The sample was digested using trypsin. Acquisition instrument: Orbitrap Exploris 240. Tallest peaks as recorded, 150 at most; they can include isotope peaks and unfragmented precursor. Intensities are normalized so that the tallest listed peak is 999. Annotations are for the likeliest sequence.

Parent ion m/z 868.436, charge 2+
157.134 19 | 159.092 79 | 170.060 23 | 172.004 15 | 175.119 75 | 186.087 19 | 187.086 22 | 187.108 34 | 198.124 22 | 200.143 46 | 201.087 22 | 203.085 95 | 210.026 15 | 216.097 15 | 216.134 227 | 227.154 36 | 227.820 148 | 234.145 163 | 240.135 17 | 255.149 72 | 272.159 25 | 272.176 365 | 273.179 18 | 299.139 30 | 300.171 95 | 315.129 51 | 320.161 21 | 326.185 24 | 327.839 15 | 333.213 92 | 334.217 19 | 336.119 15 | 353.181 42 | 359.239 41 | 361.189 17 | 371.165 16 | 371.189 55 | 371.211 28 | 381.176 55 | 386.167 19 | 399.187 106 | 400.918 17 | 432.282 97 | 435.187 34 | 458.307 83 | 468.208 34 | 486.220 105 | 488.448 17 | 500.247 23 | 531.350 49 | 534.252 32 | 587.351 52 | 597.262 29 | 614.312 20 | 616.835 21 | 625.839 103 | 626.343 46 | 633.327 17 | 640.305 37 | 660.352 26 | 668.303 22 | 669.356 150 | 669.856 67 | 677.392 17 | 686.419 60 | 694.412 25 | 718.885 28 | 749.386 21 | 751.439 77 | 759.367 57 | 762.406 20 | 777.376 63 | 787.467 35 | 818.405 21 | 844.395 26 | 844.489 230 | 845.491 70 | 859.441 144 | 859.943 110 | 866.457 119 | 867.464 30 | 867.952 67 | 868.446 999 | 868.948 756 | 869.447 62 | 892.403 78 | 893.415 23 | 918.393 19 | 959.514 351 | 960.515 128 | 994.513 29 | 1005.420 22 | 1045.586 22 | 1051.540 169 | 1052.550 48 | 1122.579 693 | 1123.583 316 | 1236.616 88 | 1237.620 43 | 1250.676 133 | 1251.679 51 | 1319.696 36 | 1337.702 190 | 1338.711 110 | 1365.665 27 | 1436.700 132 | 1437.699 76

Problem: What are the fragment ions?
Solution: 234.145 (y2 +SK), 333.213 (y3 +V), 432.282 (y4 +V), 531.350 (y5 +V), 694.412 (y6 +Y), 751.439 (y7 +G), 866.457 (y8 +D), 994.513 (y9 +Q), 1051.540 (y10 +G), 1122.579 (y11 +A), 1236.616 (y12 +N), 1365.665 (y13 +E), 1436.700 (y14 +A), 300.171 (b2 +WI), 371.211 (b3 +A), 500.247 (b4 +E), 216.134 (y2-H2O), 677.392 (y6-NH3), 597.262 (b5-NH3), 668.303 (b6-NH3), 272.176 (a2), 186.087 (NA internal), 187.108 (VS internal), 201.087 (AE internal), 315.129 (AEN internal), 320.161 (GYV internal), 336.119 (DGY internal), 371.165 (NAGQ internal), 386.167 (AENA internal), 435.187 (DGYV internal), 159.092 (Imm-W), 273.179 (a2 M+1), 334.217 (y3 M+1), 867.464 (y8 M+1), 1052.550 (y10 M+1), 1123.583 (y11 M+1), 1237.620 (y12 M+1), 1437.699 (y14 M+1)

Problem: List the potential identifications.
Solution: WIAENAGQDGYVVVSK
Est. probability: 99%
Other candidates: none in contention

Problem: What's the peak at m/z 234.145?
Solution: The annotation at m/z 234.145 is y2, which stands for the last 2 residues (SK), charge 1+.

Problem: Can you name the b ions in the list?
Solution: b2, b3 and b4.

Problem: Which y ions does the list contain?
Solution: y2, y3, y4, y5, y6, y7, y8, y9, y10, y11, y12, y13 and y14.

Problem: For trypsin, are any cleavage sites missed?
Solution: Zero.